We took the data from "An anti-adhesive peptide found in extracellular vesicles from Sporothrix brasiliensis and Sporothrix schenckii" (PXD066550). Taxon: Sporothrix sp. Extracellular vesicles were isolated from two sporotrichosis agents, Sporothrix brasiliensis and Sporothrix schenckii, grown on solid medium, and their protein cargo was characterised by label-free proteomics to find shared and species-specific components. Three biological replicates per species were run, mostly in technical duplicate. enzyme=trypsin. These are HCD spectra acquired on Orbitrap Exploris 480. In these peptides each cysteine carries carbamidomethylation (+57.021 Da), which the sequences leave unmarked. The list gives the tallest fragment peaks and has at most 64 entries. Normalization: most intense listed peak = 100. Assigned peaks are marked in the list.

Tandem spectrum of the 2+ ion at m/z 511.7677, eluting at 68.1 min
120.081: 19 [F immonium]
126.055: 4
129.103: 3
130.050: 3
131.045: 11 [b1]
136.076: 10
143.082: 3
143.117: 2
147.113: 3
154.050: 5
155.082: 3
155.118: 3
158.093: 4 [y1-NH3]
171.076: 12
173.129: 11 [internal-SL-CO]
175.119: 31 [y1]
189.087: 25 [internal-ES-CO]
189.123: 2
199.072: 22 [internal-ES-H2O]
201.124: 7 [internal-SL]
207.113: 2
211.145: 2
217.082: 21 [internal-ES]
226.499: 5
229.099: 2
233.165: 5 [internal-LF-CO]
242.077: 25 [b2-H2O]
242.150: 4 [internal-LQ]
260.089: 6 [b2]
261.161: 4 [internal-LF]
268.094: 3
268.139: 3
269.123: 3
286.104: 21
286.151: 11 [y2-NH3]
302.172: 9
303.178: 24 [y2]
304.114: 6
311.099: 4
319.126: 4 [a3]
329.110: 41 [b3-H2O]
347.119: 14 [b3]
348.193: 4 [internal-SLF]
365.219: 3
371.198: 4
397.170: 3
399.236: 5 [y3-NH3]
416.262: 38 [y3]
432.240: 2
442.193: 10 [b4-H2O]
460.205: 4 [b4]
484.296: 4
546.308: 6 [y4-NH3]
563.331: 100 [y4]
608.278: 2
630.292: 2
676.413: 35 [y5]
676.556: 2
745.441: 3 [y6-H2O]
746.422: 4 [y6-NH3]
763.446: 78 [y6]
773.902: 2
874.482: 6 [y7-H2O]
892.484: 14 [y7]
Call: [Carbamyl]-SESLFLQR
Probability: 0.90
Close rivals: none close
Modified residues: carbamylation on the N-terminus | Elemental formula: C44H71N13O15 | Explained intensity: 81% | Backbone bonds with an ion: 7 of 7